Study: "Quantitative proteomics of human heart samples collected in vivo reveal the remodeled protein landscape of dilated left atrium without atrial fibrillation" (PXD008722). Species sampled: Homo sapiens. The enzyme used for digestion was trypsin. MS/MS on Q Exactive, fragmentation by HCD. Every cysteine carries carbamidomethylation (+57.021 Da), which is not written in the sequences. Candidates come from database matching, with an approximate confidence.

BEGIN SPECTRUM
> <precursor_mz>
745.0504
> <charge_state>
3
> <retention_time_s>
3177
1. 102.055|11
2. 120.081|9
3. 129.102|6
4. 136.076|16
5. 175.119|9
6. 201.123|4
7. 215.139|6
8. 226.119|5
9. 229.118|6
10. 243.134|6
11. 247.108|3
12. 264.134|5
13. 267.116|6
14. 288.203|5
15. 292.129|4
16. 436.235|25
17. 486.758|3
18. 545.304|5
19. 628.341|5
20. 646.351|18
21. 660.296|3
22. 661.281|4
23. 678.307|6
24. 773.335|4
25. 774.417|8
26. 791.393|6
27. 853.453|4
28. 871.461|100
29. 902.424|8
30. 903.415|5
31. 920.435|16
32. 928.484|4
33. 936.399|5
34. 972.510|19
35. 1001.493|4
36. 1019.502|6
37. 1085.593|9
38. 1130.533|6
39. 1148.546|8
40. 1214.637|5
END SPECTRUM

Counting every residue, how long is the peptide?
20 residues.

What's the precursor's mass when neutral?
2232.129 Da, found by subtracting 1.00728 from the m/z and multiplying the difference by 3.

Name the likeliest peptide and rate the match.
QYLSGELEVELTPQGTLAER - 0.98

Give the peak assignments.
102.055 -> Imm-E, 136.076 -> Imm-Y, 175.119 -> y1, 201.123 -> int. LS, 215.139 -> int. LT, 226.119 -> int. PQ, 229.118 -> int. EV, 243.134 -> int. EL, 264.134 -> a2, 292.129 -> b2, 436.235 -> y8^2, 486.758 -> y9^2, 628.341 -> y6-H2O, 646.351 -> y6, 660.296 -> b6-H2O, 661.281 -> b6-NH3, 678.307 -> b6, 774.417 -> y7, 791.393 -> b7, 853.453 -> y8-H2O, 871.461 -> y8, 902.424 -> b8-H2O, 903.415 -> b8-NH3, 920.435 -> b8, 972.510 -> y9, 1001.493 -> b9-H2O, 1019.502 -> b9, 1085.593 -> y10, 1130.533 -> b10-H2O, 1148.546 -> b10, 1214.637 -> y11

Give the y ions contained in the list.
y1, y6, y7, y8, y9, y10 and y11.

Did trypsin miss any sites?
None present.

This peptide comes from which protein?
Succinyl-CoA:3-ketoacid coenzyme A transferase 1, mitochondrial (OXCT1, P55809), residues 125 to 144.